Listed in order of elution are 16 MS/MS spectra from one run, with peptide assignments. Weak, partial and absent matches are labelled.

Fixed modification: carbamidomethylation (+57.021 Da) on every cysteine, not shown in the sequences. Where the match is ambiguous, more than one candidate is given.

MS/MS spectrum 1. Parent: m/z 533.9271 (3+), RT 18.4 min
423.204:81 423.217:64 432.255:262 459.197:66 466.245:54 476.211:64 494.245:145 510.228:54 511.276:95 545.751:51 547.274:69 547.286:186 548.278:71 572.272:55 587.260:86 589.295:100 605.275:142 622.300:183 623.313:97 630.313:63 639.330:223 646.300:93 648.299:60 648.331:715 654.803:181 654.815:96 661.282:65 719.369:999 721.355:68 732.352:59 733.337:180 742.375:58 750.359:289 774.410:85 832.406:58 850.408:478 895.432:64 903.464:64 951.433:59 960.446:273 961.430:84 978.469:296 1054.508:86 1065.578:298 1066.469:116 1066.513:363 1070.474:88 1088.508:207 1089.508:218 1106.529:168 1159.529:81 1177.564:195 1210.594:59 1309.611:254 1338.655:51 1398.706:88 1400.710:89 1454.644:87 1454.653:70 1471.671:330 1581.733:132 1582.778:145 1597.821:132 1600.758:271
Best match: KYMAQQMATDKER
ID confidence: 0.99
Formula: C66H110N20O22S2
Error: +3.1 ppm
From protein: Dipeptidyl-peptidase (D1632_14850, A0A3M7L9F0)
Location: 547-559
Order taken from the database: K11-R13
Fragment matches: b3 = 423.20; y3 = 432.26; a4 = 466.25; b4 = 494.25; y4 = 547.29; b5-NH3 = 605.28; b5 = 622.30; y5-H2O = 630.31; y11-NH3^2 = 646.30; y5 = 648.33; y11^2 = 654.80; y6 = 719.37; b6-H2O = 732.35; b6-NH3 = 733.34; b6 = 750.36; y7-H2O = 832.41; y7 = 850.41; y8-H2O = 960.45; y8-NH3 = 961.43; y8 = 978.47; y9-H2O = 1088.51; y9-NH3 = 1089.51; y9 = 1106.53; y10 = 1177.56; y12-NH3 = 1454.64; y12 = 1471.67

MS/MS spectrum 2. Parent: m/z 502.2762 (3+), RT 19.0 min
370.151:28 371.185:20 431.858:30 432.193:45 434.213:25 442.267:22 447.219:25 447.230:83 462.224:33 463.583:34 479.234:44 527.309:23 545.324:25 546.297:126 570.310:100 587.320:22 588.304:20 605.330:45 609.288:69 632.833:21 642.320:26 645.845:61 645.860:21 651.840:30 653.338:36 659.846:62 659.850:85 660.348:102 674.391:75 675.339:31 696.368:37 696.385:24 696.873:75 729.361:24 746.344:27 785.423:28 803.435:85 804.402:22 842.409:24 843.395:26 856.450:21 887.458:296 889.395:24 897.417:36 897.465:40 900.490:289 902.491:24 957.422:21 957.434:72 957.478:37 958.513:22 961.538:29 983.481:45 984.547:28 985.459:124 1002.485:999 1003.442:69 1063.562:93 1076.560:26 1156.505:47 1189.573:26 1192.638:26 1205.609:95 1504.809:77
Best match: LAEKYPEKVSNAR
ID confidence: 0.99
Formula: C66H109N19O21
Error: +1.5 ppm
From protein: L-lysine-epsilon aminotransferase (D1632_10560, A0A3M7LD68)
Location: 364-376
Order taken from the database: A2-K4, S10-R13
Fragment matches: b4 = 442.27; y4 = 447.23; y5 = 546.30; b5-H2O = 587.32; b5-NH3 = 588.30; b5 = 605.33; y11-H2O^2 = 651.84; y6 = 674.39; y12^2 = 696.37; y7-H2O = 785.42; y7 = 803.44; y8 = 900.49; y9 = 1063.56; prec = 1504.81

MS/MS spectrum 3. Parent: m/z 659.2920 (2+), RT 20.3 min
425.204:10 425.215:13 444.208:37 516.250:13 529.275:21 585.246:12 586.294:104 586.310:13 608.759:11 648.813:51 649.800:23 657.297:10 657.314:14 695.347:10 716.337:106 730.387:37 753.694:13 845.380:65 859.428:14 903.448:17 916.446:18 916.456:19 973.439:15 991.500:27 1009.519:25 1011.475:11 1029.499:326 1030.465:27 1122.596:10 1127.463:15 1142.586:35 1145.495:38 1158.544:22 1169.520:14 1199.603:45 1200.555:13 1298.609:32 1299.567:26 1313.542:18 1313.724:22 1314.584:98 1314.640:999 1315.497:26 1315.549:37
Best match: TADGQEGYAYSR
ID confidence: 0.90
Formula: C55H80N16O22
Error: +4.7 ppm
Order taken from the database: T1-A2, G7-A9, Y10-R12
Fragment matches: y3 = 425.22; y6 = 716.34; y7 = 845.38; y8 = 973.44; y9 = 1030.47; y10 = 1145.50

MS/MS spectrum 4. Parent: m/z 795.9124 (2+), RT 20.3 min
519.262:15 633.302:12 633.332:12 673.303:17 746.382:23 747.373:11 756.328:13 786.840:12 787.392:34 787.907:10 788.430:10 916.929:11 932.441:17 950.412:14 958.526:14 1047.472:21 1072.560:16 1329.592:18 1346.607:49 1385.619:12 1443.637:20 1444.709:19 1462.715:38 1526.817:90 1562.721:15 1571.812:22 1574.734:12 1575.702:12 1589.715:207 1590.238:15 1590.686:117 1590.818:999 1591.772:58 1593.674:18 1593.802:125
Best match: KKM(+15.99)DNPNLEASSLK
ID confidence: 0.90
Formula: C66H115N19O24S
Error: +1.2 ppm
From protein: Valine--tRNA ligase (valS, A0A3M7L923)
Location: 438-451
Order taken from the database: K2-D4, P6-L13
Fragment matches: b4 = 519.26; b5 = 633.30; prec-NH3^2 = 787.39; y9 = 958.53; y10 = 1072.56; b13 = 1444.71; y13 = 1462.72; prec = 1590.82

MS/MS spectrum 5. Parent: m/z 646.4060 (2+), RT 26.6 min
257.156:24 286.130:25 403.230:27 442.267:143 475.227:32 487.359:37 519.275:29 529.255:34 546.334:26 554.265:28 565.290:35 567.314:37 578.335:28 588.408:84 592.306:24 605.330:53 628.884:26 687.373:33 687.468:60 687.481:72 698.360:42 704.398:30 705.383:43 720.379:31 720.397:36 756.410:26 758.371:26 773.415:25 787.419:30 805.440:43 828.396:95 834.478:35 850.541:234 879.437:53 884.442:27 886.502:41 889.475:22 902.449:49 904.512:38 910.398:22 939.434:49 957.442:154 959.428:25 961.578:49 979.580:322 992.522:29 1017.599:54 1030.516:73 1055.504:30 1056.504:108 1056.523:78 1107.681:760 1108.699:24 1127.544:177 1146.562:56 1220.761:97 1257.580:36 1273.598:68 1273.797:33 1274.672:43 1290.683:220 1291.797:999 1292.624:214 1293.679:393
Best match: AIKEYVTVLKK
ID confidence: 0.99
Formula: C61H106N14O16
Error: +4.9 ppm
Order taken from the database: none
Fragment matches: b7^2 = 403.23; b4 = 442.27; y4 = 487.36; y5 = 588.41; b5 = 605.33; b6-NH3 = 687.37; y6 = 687.48; b6 = 704.40; b7 = 805.44; y7 = 850.54; b8-H2O = 886.50; b8 = 904.51; y8-H2O = 961.58; y8 = 979.58; b9 = 1017.60; y9 = 1107.68; y10 = 1220.76; prec = 1291.80

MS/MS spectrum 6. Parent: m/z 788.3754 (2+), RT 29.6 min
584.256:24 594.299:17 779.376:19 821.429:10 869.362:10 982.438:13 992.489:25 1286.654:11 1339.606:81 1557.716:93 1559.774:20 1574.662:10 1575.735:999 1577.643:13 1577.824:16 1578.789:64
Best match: HVTMDGNNLGFTGGR
ID confidence: 0.90
Formula: C65H102N22O22S
Error: +6.5 ppm
Order taken from the database: H1-V2, T3-D5, G6-N7, G10-R15
Fragment matches: b5 = 584.26; y6 = 594.30; prec-H2O^2 = 779.38; y8 = 821.43; b8 = 869.36; b9 = 982.44; y10 = 992.49; y13 = 1339.61; prec = 1575.74

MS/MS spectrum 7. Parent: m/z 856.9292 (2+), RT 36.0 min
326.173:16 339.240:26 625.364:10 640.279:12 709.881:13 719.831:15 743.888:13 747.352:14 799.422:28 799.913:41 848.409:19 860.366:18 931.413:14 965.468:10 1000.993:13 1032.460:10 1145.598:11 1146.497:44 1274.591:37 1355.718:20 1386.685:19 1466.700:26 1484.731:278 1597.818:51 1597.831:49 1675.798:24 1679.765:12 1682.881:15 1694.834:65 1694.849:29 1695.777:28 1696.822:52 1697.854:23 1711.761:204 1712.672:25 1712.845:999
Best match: DLPIKNTAFSQCYR
ID confidence: 0.99
Formula: C75H117N21O23S
Error: +5.1 ppm
Order taken from the database: F9-R14
Fragment matches: b3 = 326.17; internal PIK = 339.24; internal PIKNTA = 625.36; y13^2 = 799.42; prec-NH3^2 = 848.41; y6 = 860.37; y7 = 931.41; y8 = 1032.46; y9 = 1146.50; y10 = 1274.59; y12-H2O = 1466.70; y12 = 1484.73; y13 = 1597.82; prec = 1712.85

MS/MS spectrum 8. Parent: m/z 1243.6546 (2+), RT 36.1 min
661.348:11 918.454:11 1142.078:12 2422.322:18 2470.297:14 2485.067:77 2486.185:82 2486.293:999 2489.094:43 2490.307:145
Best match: LKENAQNIIGM(+15.99)QLVTPQTSAEGK
ID confidence: 0.60
Other possibilities: none of these (0.40)
Fragment matches: y9 = 918.45; b21^2 = 1142.08; prec = 2486.29

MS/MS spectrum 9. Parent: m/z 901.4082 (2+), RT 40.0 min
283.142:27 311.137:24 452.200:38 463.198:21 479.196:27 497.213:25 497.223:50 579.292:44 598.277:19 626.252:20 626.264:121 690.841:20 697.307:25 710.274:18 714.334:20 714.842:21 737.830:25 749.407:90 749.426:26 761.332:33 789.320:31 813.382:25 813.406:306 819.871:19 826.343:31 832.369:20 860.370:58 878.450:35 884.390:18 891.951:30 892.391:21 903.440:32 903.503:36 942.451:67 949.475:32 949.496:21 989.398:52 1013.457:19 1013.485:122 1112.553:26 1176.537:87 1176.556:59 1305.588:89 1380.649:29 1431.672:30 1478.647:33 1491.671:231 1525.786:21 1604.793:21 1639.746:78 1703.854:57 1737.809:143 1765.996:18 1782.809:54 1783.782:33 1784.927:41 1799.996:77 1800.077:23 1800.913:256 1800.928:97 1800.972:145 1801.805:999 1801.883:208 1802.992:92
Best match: YFWEYAEPHSM(+15.99)LGR
ID confidence: 0.99
Formula: C84H112N20O23S
Error: +4.9 ppm
Order taken from the database: P8-H9, S10-R14
Fragment matches: a2 = 283.14; b2 = 311.14; internal FWE = 463.20; internal WEY = 479.20; b3 = 497.22; y5 = 579.29; b4 = 626.26; y12-NH3^2 = 737.83; y7-CH4SO = 749.41; a5 = 761.33; b5 = 789.32; y7 = 813.41; y13^2 = 819.87; a6 = 832.37; b6 = 860.37; y8-CH4SO = 878.45; prec-H2O^2 = 892.39; y8 = 942.45; b7 = 989.40; y9 = 1013.49; y10-CH4SO = 1112.55; y10 = 1176.56; y11 = 1305.59; y12 = 1491.67; prec = 1801.81

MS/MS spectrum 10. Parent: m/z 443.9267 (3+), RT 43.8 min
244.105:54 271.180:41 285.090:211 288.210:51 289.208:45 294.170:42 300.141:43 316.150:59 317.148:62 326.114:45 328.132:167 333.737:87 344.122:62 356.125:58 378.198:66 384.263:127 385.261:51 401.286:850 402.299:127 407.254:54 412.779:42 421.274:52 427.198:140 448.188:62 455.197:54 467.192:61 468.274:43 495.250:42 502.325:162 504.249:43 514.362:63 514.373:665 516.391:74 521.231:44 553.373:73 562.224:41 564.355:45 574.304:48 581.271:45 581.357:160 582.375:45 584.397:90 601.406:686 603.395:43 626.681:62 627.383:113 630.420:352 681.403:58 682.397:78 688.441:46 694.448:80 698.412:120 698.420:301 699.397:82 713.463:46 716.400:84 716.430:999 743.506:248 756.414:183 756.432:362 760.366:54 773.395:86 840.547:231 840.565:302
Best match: ENFVPLKEILK
ID confidence: 0.90
Formula: C63H104N14O17
Error: -9.1 ppm
Order taken from the database: E1-V4, E8-K11
Fragment matches: y4 = 502.33; y5 = 630.42; y6 = 743.51; y7 = 840.55

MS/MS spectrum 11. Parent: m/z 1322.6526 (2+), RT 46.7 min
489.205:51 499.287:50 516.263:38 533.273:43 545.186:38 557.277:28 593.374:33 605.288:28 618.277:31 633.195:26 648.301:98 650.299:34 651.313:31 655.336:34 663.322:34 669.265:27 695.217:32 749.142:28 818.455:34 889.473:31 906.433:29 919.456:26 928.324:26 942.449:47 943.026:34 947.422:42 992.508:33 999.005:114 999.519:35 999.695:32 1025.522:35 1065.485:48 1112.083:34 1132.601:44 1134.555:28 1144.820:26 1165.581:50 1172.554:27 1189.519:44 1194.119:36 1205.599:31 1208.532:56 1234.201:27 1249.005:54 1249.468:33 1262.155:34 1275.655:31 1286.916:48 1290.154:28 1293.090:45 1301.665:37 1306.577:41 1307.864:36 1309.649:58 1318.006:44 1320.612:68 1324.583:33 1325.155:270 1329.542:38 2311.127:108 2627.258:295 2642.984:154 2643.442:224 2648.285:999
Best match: SFVAGADIKEFSDFGQEKAEELAR
ID confidence: 0.90
Formula: C117H178N30O40
Error: +3.4 ppm
Order taken from the database: S1-F2, A4-A6, I8-K9, E10-F11, S12-R24
Fragment matches: b6 = 533.27; b7 = 648.30; b9 = 889.47; y17^2 = 999.01; b11 = 1165.58; y22^2 = 1205.60; y21 = 2311.13

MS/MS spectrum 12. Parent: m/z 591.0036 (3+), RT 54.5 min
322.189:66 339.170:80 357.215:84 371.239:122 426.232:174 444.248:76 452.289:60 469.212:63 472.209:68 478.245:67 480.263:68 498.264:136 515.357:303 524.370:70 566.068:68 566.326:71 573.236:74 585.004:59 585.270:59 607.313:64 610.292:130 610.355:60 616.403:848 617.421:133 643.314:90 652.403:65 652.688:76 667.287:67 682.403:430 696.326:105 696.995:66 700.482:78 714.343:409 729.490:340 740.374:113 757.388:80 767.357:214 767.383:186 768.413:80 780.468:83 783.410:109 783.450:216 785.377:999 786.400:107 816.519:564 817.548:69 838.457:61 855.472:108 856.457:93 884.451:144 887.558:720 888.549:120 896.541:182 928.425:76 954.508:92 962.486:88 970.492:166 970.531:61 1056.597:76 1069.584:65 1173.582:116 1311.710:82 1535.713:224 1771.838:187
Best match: DLQDKNAVASITAALLK
ID confidence: 0.99
Formula: C77H135N21O26
Error: +0.1 ppm
From protein: Insulinase family protein (D1632_17965, A0A3M7L9G8)
Location: 526-542
Order taken from the database: D1-D4, K5-N6, A13-K17
Fragment matches: b3-H2O = 339.17; internal ITAA = 357.22; b4 = 472.21; b9^2 = 478.25; y5 = 515.36; prec-H2O^3 = 585.00; y6 = 616.40; b6-H2O = 696.33; b6 = 714.34; y7 = 729.49; a7 = 757.39; b7 = 785.38; y8 = 816.52; a8 = 856.46; b8 = 884.45; y9 = 887.56

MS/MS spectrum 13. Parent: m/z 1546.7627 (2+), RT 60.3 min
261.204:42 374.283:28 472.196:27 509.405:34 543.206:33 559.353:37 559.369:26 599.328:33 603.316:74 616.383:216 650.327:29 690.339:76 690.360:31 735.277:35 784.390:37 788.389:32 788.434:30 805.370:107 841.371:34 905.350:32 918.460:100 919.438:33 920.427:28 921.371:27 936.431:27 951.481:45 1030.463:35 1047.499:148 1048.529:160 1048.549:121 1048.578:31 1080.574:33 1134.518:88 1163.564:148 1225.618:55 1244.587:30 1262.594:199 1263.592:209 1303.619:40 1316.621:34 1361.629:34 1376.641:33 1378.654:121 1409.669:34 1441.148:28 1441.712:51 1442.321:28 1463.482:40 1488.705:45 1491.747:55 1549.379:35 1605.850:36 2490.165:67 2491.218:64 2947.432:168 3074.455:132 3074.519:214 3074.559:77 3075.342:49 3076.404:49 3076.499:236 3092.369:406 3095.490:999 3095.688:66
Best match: VIEFNSDLESQPELLNTDPYGDGWIIK
ID confidence: 0.99
Formula: C140H210N32O47
Error: +2.7 ppm
From protein: Glycine cleavage system H protein (gcvH, A0A3M7LE55)
Location: 76-102
Order taken from the database: V1-N5, P12-E13, N16-T17, G21-D22, W24-K27
Fragment matches: y4 = 559.35; b5 = 603.32; y5 = 616.38; b6 = 690.34; y7 = 788.43; b7 = 805.37; b8 = 918.46; y8 = 951.48; b9-NH3 = 1030.46; b9 = 1047.50; y9 = 1048.55; b10 = 1134.52; y10 = 1163.56; b11-H2O = 1244.59; b11 = 1262.59; b11 iso1 = 1263.59; y12-NH3 = 1361.63; y12 = 1378.65; b13 = 1488.71; y13 = 1491.75; y22 = 2490.17

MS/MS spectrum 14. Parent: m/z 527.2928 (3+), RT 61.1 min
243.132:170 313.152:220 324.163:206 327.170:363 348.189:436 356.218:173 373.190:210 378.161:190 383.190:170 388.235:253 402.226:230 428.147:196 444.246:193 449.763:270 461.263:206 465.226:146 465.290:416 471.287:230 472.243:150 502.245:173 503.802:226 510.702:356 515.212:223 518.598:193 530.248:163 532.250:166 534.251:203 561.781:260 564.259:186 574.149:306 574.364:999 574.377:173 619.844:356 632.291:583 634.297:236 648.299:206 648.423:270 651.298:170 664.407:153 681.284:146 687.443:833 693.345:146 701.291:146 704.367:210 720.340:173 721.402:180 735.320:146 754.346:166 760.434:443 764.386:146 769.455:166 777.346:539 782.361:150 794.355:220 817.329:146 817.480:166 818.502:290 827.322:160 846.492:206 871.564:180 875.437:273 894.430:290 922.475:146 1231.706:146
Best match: VSYTEAIEILLNSK
ID confidence: 0.90
Formula: C71H118N16O24
Error: +3.8 ppm
From protein: Asparagine--tRNA ligase (asnS, A0A3M7TF71)
Location: 322-335
Order taken from the database: V1-A6, N12-K14
Fragment matches: y3 = 348.19; internal IEI = 356.22; y4-NH3 = 444.25; y8^2 = 465.29; y5 = 574.36; b6 = 651.30; y6 = 687.44; b7 = 764.39

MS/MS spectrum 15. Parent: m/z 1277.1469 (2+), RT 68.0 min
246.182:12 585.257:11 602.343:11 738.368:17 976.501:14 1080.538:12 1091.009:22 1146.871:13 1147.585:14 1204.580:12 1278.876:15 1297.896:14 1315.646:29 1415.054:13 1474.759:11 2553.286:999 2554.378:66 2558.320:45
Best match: GDTTQVFFAIGVDSREEVDQLVK
ID confidence: 0.60
Other possibilities: none of these (0.40)
Fragment matches: y2 = 246.18; b6-NH3 = 585.26; y5 = 602.34; y17^2 = 976.50; b10 = 1080.54; prec = 2553.29

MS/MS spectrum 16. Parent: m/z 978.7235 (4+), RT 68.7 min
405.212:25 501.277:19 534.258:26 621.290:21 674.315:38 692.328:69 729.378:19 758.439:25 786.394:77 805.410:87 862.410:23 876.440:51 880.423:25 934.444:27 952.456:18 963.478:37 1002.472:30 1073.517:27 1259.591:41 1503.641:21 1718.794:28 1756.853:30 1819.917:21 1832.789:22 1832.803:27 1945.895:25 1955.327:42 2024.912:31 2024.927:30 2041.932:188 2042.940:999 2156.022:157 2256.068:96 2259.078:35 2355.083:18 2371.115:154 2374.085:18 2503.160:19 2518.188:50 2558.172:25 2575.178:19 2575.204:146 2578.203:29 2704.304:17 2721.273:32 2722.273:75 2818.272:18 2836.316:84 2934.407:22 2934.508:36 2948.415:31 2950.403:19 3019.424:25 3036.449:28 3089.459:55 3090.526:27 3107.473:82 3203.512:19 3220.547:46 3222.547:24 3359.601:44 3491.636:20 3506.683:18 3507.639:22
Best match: GYALESAIASLNFGFNTLPIDTIYAHAHSENMSSNR
ID confidence: 0.90
Formula: C172H259N47O56S
Error: +1.6 ppm
From protein: N-acetyltransferase (D1632_07170, A0A3M7LBI5)
Location: 108-143
Order taken from the database: G1-L4, N16-T17, D21-I23, Y24-R36
Fragment matches: b4 = 405.21; b5 = 534.26; b6 = 621.29; b7-H2O = 674.32; b7 = 692.33; b8 = 805.41; b9 = 876.44; b10 = 963.48; y22^2 = 1259.59; y13 = 1503.64; b17 = 1756.85; y16 = 1832.80; y17 = 1945.90; y18-H2O = 2024.93; y18 = 2042.94; y19 = 2156.02; y21 = 2371.12; y22 = 2518.19; y23-NH3 = 2558.17; y23 = 2575.20; y24 = 2722.27; y25 = 2836.32; y27-NH3 = 3019.42; y27 = 3036.45; y28-H2O = 3089.46; y28 = 3107.47; y29-NH3 = 3203.51; y29 = 3220.55; y32 = 3507.64

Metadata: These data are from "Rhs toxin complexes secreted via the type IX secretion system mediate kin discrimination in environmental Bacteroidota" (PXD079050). Sample from Chryseobacterium nematophagum. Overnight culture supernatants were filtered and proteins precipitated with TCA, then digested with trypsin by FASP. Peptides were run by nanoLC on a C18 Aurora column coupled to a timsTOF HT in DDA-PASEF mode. Recorded for this sample: material: culture supernatant (secreted proteins); time: overnight culture; extract: TCA precipitation. The protein sample was treated with trypsin for digestion. Note that the instrument was timsTOF HT.